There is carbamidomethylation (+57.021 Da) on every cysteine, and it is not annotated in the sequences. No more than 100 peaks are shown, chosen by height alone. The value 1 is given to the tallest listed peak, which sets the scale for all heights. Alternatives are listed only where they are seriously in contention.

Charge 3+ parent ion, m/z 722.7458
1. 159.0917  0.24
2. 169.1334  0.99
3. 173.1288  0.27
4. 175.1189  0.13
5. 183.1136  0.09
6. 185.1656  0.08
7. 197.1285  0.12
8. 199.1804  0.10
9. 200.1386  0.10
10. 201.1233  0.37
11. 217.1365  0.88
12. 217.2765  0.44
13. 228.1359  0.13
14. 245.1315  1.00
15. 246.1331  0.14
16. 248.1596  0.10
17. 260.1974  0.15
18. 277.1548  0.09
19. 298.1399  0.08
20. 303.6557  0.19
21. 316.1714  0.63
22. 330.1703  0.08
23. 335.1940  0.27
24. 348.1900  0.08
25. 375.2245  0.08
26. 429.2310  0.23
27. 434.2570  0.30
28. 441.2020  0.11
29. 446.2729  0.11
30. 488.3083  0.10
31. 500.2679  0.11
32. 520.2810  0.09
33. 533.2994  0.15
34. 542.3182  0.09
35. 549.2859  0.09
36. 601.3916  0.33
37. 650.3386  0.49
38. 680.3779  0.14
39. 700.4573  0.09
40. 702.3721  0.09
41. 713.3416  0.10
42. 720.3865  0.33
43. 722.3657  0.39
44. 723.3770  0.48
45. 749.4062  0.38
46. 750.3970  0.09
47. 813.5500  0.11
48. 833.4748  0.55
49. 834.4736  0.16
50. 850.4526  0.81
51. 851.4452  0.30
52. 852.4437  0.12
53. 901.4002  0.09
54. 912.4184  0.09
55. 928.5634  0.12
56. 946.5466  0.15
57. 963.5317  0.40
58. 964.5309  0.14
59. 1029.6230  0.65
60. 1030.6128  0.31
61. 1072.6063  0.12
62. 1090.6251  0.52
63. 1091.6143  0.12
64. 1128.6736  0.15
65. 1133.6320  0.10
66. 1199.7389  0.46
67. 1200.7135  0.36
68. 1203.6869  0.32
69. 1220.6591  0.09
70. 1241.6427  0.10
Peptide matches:
- KLYDSILLSGILTVTDVSTK | 99%
Chemical formula: C98H168N22O32
Bond coverage: 14 of 19
From protein: CRISPR-associated endonuclease Cas9 (cas9, A0A0A8K7X7)
Residues: 295-314
Neutral mass: 2165.216 Da
Interpreted peaks:
159.0917: y3-18(2+)
248.1596: y2
335.1940: y3
429.2310: int(DSIL)
434.2570: y4
520.2810: b4
549.2859: y5
650.3386: y6
702.3721: b6-18
720.3865: b6
749.4062: y7
833.4748: b7
834.4736: b7 13C
850.4526: y8
928.5634: b8-18
946.5466: b8
963.5317: y9
964.5309: y9 13C
1072.6063: b10-18
1090.6251: b10
1133.6320: y11
1203.6869: b11
1220.6591: y12

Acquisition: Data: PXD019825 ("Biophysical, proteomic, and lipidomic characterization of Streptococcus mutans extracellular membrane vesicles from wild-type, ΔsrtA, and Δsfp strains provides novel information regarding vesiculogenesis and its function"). Species: Streptococcus mutans serotype C. Conditions of this sample: material: cytoplasmic membrane; medium: Terleckyj defined medium; genotype: wild type. Digested with trypsin. Instrument used: Q Exactive HF.